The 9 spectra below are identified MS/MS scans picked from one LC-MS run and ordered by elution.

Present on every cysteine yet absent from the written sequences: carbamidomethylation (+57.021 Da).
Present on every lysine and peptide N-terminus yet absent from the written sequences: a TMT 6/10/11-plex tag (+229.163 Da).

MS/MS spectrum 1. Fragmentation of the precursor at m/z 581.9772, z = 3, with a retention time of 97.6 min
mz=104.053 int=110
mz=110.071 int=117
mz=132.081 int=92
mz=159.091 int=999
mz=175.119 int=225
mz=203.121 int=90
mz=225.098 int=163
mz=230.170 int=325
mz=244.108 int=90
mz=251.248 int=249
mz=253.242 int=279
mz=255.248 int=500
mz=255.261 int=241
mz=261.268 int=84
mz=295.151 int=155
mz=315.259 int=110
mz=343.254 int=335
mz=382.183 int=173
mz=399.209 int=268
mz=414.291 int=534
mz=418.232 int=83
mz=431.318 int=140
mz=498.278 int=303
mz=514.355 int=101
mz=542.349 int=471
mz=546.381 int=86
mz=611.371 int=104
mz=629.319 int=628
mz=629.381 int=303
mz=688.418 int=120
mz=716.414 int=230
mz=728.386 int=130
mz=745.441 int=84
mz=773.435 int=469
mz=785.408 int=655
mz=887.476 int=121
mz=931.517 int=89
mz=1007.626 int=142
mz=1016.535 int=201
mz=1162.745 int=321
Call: LAQSSGWGVMVSHR
Assignment confidence: 0.99
Modified residues: only the fixed ones
Precursor error: +0.5 ppm
Annotation: immonium M (104.05), immonium H (110.07), immonium W (159.09), y1 (175.12), internal SH (225.10), tag ion (230.17), internal GW (244.11), y2-NH3 (295.15), a1 (315.26), b1 (343.25), y3-NH3 (382.18), y3 (399.21), b2 (414.29), y4 (498.28), a3 (514.36), b3 (542.35), b4-H2O (611.37), y5 (629.32), b4 (629.38), a5 (688.42), b5 (716.41), y6 (728.39), a6 (745.44), b6 (773.44), y7 (785.41), b8 (1016.54)

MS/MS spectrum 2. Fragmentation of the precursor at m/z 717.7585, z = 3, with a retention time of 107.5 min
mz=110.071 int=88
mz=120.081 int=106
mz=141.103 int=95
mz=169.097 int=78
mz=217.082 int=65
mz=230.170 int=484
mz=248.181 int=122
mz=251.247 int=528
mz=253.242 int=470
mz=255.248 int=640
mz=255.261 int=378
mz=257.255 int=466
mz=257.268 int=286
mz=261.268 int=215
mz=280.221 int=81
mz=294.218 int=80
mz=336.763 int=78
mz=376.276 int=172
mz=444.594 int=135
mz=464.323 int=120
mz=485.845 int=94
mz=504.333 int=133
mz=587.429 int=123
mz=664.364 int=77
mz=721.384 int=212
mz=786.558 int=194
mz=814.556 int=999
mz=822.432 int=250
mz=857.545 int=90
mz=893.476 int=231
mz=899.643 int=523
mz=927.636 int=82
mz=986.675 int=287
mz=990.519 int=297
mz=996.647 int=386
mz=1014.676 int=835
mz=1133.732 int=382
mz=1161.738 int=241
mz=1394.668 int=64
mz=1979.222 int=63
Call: KLNISFPATGCQK
Assignment confidence: 0.99
Modified residues: only the fixed ones
Precursor error: +2.2 ppm
Annotation: immonium F (120.08), internal PA-CO (141.10), internal PA (169.10), tag ion (230.17), b1^2+ (294.22), y1 (376.28), b4^2+ (464.32), y2 (504.33), b1 (587.43), y3 (664.36), y4 (721.38), a3 (786.56), b3 (814.56), y5 (822.43), y6 (893.48), a4 (899.64), b4 (927.64), a5 (986.68), y7 (990.52), b5 (1014.68), b6 (1161.74)

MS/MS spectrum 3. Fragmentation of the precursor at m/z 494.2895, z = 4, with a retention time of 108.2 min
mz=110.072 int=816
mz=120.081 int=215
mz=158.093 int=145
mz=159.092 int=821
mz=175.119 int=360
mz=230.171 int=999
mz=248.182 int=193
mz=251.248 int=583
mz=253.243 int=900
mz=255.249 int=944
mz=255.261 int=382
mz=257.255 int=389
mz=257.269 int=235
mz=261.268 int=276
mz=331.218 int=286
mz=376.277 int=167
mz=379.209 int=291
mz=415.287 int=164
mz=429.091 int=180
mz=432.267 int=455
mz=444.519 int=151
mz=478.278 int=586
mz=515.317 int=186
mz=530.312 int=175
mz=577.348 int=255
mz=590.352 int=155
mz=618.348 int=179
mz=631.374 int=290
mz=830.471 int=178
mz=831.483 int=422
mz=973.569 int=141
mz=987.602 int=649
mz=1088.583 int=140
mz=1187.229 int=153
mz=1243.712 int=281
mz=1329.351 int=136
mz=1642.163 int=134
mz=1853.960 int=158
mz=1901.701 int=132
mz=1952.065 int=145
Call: TTWLDGKHVVFGR
Assignment confidence: 0.99
Modified residues: only the fixed ones
Precursor error: +1.8 ppm
Annotation: immonium H (110.07), immonium F (120.08), y1-NH3 (158.09), immonium W (159.09), y1 (175.12), tag ion (230.17), b1 (331.22), y3 (379.21), b2 (432.27), y4 (478.28), internal DGK (530.31), y5 (577.35), a3 (590.35), b3 (618.35), y9 (1243.71)

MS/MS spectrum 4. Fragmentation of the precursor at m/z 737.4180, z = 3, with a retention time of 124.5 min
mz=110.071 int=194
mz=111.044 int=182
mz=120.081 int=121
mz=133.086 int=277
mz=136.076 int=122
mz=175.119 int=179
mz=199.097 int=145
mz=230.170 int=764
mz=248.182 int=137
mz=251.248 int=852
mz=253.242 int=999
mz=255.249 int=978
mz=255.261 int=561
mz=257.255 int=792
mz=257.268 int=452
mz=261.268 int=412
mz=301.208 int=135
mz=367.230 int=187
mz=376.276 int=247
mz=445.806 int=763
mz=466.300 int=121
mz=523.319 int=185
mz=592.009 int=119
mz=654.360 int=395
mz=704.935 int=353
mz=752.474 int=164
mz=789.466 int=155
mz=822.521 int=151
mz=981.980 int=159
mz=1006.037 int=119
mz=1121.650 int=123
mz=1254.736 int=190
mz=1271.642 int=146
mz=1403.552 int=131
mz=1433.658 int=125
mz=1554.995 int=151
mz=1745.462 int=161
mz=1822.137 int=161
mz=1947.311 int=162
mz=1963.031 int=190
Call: HVGMIAGGTGITPM(+15.99)LQLIR
Assignment confidence: 0.90
Modified residues: oxidation on M14
Precursor error: +2.0 ppm
Annotation: immonium H (110.07), y1 (175.12), tag ion (230.17), b1 (367.23), b2 (466.30), b3 (523.32), b4 (654.36), y6 (789.47), y7-CH4SO (822.52)

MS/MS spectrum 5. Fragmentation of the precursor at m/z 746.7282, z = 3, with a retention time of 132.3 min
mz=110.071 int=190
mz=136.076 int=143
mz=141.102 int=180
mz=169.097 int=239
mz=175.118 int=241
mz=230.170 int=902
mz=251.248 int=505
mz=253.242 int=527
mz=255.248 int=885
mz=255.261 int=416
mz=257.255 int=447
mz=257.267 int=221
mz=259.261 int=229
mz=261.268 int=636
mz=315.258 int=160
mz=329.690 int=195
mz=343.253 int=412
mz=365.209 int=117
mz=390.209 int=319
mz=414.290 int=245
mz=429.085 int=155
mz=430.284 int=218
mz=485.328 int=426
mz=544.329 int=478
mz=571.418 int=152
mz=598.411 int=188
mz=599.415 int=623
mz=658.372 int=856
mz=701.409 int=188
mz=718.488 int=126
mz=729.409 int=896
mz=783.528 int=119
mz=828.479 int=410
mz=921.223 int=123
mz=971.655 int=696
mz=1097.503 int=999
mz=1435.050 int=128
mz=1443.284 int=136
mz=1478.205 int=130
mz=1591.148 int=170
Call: TVNNAVITVPAYFNDSQR
Assignment confidence: 0.90
Modified residues: only the fixed ones
Precursor error: -0.7 ppm
Annotation: immonium Y (136.08), y1 (175.12), tag ion (230.17), y3 (390.21), b2 (430.28), b3 (544.33), b4 (658.37), a5 (701.41), b5 (729.41), b6 (828.48), y9 (1097.50)

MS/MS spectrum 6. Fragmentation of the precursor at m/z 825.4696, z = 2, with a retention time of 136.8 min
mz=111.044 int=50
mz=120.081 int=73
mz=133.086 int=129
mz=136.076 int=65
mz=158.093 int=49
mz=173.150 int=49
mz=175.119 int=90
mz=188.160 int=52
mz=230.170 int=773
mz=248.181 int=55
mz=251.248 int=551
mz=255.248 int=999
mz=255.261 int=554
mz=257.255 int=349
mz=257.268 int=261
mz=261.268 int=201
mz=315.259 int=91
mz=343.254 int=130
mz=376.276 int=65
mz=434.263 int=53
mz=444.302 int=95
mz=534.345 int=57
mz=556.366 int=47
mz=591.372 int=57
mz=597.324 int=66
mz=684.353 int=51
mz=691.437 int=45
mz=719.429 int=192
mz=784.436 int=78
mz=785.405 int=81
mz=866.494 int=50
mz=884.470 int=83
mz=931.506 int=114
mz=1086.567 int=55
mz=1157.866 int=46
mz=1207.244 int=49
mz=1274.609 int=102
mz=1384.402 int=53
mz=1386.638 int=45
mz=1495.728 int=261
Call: LTFQFSYGTK
Assignment confidence: 0.99
Modified residues: only the fixed ones
Precursor error: +1.0 ppm
Annotation: immonium F (120.08), immonium Y (136.08), tag ion (230.17), a1 (315.26), b1 (343.25), y1 (376.28), b2 (444.30), y3 (534.35), b3 (591.37), a4 (691.44), b4 (719.43), y5 (784.44), b5 (866.49), y6 (931.51)
Probably co-isolated: FGYSTVVMGASFR (2+), giving y1 (175.12), b2 (434.26), b3 (597.32), b4 (684.35), b5 (785.41), b6 (884.47)

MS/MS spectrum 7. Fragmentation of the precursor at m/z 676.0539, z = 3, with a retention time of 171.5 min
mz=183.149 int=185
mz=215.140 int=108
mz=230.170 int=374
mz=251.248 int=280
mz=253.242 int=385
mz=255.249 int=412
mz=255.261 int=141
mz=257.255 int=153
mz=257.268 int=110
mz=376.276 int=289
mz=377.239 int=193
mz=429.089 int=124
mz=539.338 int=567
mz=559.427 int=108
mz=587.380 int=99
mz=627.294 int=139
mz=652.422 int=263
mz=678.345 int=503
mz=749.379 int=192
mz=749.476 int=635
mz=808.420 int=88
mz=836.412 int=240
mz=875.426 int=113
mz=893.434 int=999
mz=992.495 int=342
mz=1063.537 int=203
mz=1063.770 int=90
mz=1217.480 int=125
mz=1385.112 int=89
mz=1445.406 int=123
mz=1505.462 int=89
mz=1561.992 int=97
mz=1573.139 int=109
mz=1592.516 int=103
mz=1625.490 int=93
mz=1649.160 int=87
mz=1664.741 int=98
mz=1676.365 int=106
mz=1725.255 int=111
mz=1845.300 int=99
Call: FWDASGVALTPLYK
Assignment confidence: 0.99
Modified residues: only the fixed ones
Precursor error: +2.8 ppm
Annotation: internal LT (215.14), tag ion (230.17), y1 (376.28), b1 (377.24), y2 (539.34), y3 (652.42), b3 (678.35), b4 (749.38), y4 (749.48), a5 (808.42), b5 (836.41), b6-H2O (875.43), b6 (893.43), b7 (992.50), b8 (1063.54)

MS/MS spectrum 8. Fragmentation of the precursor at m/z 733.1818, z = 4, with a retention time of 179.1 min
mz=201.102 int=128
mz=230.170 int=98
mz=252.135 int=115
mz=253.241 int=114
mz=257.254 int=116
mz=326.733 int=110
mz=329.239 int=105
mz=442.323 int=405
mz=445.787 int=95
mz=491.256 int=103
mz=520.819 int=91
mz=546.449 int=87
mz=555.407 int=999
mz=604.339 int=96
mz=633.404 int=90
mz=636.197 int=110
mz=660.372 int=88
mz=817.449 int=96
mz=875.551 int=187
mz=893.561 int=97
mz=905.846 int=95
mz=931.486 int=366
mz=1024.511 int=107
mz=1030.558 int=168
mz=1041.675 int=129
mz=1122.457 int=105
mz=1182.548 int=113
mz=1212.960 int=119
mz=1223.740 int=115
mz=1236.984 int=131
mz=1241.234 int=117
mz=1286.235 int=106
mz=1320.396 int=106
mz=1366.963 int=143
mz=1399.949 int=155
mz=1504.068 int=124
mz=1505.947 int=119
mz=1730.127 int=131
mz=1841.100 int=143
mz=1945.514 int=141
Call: VIIPPGSILQPSLNAAVVGGNVLTSQR
Assignment confidence: 0.90
Modified residues: only the fixed ones
Precursor error: +0.6 ppm
Annotation: tag ion (230.17), internal PPG (252.14), b1 (329.24), b2 (442.32), y4 (491.26), b3 (555.41), y5 (604.34), y7 (817.45), b7-H2O (875.55), b7 (893.56), y9 (931.49), y10 (1030.56)

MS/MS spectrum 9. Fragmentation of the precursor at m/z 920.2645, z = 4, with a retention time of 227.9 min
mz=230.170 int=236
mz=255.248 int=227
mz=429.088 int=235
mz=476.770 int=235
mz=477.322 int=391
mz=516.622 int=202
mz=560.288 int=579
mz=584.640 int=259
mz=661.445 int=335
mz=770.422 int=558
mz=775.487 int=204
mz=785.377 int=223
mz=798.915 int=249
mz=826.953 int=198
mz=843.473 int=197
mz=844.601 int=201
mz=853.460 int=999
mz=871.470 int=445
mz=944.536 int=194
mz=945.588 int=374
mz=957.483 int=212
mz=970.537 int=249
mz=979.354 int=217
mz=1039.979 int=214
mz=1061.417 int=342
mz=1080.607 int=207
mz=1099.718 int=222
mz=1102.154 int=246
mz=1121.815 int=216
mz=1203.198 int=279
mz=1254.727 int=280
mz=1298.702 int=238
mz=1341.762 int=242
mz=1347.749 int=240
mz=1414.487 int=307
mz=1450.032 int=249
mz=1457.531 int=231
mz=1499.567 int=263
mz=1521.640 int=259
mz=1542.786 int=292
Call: SGDAPITVSQLGTAYVSATTGAVATALGLNALTK
Assignment confidence: 0.90
Modified residues: only the fixed ones
Precursor error: -0.1 ppm
Annotation: tag ion (230.17), y2 (477.32), b4 (560.29), y4 (661.45), b6 (770.42), y5 (775.49), y32^4+ (826.95), a7 (843.47), b7-H2O (853.46), b7 (871.47), y7 (945.59), b8 (970.54), b11 (1298.70)

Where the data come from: The sample was prepared from Cyprinodon variegatus. Sample details: run type: fraction series; material: liver; sex: male; TMT mix: 5 ethinyl estradiol 100 ng/L pools and 5 solvent control (DMSO) pools; time: 7 days exposure. Digestion of the proteins employed trypsin. The instrument in this experiment was LTQ Orbitrap Elite.